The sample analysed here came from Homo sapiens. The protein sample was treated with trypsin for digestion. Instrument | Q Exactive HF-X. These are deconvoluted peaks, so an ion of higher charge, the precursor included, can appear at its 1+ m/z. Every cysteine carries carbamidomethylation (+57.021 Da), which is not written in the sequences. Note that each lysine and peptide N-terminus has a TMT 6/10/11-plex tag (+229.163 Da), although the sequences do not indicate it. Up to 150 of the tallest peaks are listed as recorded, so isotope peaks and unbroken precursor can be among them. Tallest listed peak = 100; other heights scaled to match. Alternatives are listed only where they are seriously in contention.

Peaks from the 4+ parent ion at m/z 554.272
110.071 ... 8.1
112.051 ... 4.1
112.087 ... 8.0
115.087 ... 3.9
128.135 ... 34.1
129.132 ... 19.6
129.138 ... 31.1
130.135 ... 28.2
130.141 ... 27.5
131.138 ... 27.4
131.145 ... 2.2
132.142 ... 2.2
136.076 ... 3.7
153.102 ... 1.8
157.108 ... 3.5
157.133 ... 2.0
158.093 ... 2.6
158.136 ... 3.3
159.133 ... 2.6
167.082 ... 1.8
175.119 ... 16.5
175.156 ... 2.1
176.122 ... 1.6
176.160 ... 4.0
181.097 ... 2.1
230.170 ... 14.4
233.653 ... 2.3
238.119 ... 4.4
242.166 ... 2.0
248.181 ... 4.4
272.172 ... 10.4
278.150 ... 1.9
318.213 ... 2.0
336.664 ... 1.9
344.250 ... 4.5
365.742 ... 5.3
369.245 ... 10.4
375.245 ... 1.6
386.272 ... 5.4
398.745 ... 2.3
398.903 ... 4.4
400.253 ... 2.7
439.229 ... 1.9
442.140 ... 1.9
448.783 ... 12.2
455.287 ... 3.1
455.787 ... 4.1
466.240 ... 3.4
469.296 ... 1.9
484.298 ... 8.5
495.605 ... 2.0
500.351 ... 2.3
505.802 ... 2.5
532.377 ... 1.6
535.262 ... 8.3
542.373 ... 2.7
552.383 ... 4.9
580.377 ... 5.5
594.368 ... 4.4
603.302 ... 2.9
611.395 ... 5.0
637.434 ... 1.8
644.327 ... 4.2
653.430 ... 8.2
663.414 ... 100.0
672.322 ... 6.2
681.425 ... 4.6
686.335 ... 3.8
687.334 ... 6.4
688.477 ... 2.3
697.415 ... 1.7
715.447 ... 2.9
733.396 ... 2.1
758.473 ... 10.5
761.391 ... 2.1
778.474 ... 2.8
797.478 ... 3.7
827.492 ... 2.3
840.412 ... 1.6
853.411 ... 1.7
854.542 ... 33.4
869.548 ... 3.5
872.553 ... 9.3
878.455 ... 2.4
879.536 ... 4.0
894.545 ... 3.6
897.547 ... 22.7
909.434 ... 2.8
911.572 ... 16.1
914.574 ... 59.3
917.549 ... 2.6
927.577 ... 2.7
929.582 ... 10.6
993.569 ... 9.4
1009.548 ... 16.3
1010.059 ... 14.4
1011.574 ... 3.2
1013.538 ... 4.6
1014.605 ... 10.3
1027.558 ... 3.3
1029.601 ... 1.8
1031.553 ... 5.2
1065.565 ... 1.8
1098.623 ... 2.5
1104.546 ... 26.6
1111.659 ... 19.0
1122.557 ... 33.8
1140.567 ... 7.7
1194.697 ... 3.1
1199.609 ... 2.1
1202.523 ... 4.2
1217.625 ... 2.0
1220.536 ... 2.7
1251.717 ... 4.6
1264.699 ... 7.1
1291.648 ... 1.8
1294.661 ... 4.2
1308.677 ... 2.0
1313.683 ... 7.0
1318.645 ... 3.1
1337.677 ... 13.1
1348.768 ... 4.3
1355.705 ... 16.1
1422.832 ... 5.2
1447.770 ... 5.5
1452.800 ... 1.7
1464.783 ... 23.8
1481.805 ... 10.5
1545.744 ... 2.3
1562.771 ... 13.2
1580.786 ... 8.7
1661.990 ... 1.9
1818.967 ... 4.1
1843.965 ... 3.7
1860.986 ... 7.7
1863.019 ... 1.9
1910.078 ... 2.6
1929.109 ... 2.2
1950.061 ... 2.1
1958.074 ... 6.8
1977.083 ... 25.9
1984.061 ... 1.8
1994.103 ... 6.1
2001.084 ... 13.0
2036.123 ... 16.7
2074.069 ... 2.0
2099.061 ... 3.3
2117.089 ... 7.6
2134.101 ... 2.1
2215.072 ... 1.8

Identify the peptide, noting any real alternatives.
RPPT[+79.9663]PCS[+79.9663]DPERKR
Confidence: almost certain

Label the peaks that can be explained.
663.414 b4-H3PO4
914.574 y5
128.135 reporter
129.138 reporter
130.135 reporter
130.141 reporter
131.138 reporter
897.547 y5-NH3
129.132 reporter
175.119 y1
1355.705 y9-H3PO4
230.170 tag ion
448.783 y5-H2O(2+)
112.087 immonium R-NH3
580.377 b3
386.272 b1
552.383 a3
1202.523 b8-H3PO4
157.108 y1-H2O
1011.574 y6-H2O
400.253 y4-H2O(2+)
158.093 y1-NH3
1098.623 y7-H3PO4
688.477 y3
233.653 b2-NH3(2+)
131.145 reporter
132.142 reporter 13C
761.391 b4
733.396 a4
242.166 b2(2+)
1029.601 y6
176.122 y1 13C
532.377 y2

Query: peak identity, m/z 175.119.
m/z 175.119 represents y1, namely the last residue (R), charge 1+.

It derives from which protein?
HIRA-interacting protein 3 (HIRIP3, Q9BW71), residues 81 to 93.